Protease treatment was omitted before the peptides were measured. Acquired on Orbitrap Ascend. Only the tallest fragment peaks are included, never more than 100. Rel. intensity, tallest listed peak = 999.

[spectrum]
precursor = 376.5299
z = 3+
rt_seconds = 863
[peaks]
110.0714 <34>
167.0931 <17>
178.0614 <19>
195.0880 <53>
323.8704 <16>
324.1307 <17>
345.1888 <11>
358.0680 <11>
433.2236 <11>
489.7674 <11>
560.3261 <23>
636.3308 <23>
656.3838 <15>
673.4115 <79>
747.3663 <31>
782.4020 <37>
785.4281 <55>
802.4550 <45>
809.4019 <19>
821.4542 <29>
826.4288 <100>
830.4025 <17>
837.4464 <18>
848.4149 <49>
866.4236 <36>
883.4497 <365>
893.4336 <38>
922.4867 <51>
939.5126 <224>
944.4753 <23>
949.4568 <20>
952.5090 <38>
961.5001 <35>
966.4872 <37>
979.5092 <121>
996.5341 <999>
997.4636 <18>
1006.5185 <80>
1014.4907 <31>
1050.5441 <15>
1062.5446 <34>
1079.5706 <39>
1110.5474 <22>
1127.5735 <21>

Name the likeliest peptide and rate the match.
MGHERRQTL
Assignment confidence: 99%
Competing matches: none in contention

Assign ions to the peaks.
y5 = 673.4115; y6 +E = 802.4550; y7 +H = 939.5126; y8 +G = 996.5341; y5-NH3 = 656.3838; y6-NH3 = 785.4281; y7-NH3 = 922.4867; y8-NH3 = 979.5092; y8-H2O(2+) = 489.7674; precursor = 1127.5735; internal GH-CO = 167.0931; internal GH = 195.0880; internal GHE = 324.1307; Imm-H = 110.0714

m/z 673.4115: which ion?
The annotation at m/z 673.4115 is y5, which stands for the last 5 residues (RRQTL), charge 1+.

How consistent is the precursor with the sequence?
The computed m/z is 376.5295; the error is therefore +1.2 ppm.

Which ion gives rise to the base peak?
The peak at m/z 996.5341 belongs to y8, i.e. the last 8 residues (GHERRQTL), charge 1+.

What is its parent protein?
Terminal nucleotidyltransferase 5A (TENT5A, Q96IP4), residues 370 to 378; it is shared, with other genes numbering 1.